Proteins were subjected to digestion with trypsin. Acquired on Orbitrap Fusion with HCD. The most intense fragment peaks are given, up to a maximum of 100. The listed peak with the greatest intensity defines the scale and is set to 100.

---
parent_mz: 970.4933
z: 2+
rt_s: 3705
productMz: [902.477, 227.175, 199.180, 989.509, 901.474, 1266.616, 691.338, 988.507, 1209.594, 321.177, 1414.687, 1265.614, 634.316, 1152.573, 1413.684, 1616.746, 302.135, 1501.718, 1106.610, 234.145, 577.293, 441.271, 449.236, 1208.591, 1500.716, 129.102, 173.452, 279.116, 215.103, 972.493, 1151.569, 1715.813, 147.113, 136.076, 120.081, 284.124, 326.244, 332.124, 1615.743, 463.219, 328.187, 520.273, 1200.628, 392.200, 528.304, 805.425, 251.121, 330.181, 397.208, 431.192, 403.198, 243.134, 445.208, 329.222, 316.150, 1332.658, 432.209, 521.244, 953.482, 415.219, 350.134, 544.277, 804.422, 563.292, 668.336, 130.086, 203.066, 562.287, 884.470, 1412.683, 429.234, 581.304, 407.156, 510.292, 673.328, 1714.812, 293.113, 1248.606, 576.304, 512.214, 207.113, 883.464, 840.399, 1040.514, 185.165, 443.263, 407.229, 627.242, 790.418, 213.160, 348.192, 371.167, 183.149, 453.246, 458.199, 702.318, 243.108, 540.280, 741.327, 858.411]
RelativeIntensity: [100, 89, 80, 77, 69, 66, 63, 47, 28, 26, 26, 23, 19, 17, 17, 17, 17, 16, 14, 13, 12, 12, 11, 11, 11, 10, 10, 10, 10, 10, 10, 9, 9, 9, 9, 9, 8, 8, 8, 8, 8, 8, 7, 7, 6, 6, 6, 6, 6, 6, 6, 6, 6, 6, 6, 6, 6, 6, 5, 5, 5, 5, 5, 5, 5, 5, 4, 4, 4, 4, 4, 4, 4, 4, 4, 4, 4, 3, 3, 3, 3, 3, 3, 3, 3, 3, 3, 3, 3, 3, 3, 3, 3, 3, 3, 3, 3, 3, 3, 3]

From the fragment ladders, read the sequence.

Taking the precursor at m/z 970.4933 with its charge of 2+, we get a neutral mass of 1938.972 Da.

Take water plus a proton (19.018) as the start and read the y series from the C-terminus:
y1 147.113: +128.095 = K
y2 234.145: +87.032 = S
y3 321.177: +87.032 = S
y4 449.236: +128.059 = Q
y5 520.273: +71.037 = A
y6 577.293: +57.020 = G
y7 634.316: +57.023 = G
y8 691.338: +57.022 = G
y9 804.422: +113.084 = L/I
y10 901.474: +97.052 = P
y11 988.507: +87.033 = S
y12 1151.569: +163.062 = Y
y13 1208.591: +57.022 = G
y14 1265.614: +57.023 = G
y15 1412.683: +147.069 = F
Beyond the last y ion, up to the whole peptide (MH+): 527.30 = an unread stretch

b series, N-terminal end first, starting from the mass of a proton (1.007):
b2 227.175: +226.168 = possibly L/I + L/I
b3 326.244: +99.069 = V
b4 441.271: +115.027 = D
b5 528.304: +87.033 = S

Result: [226.168 Da]VDSFGGYSPLGGGAQSSK, incomplete where a mass is shown. Mass does not tell L from I, so L stands for either.

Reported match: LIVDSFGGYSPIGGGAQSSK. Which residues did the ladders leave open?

- LI: calculated 226.168, observed 226.168
Its calculated mass is 1938.969 Da, and the precursor gives 1938.972.

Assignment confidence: secure
Ions assigned: {"120.081": "immonium F", "129.102": "y1-H2O", "130.086": "y1-NH3", "136.076": "immonium Y", "147.113": "y1", "185.165": "int. IV-CO", "199.180": "a2", "203.066": "int. DS", "213.160": "int. IV", "215.103": "int. VD", "227.175": "b2", "234.145": "y2", "243.108": "int. GGGA", "284.124": "int. VDS-H2O", "302.135": "int. VDS", "321.177": "y3", "326.244": "b3", "328.187": "int. IVD", "332.124": "int. DSF-H2O", "350.134": "int. DSF", "407.156": "int. DSFG", "415.219": "int. IVDS", "432.209": "y4-NH3", "441.271": "b4", "449.236": "y4", "453.246": "int. PIGGGA", "510.292": "b5-H2O", "520.273": "y5", "528.304": "b5", "577.293": "y6", "634.316": "y7", "673.328": "y8-H2O", "691.338": "y8", "804.422": "y9", "883.464": "y10-H2O", "901.474": "y10", "988.507": "y11", "1151.569": "y12", "1208.591": "y13", "1265.614": "y14", "1412.683": "y15"}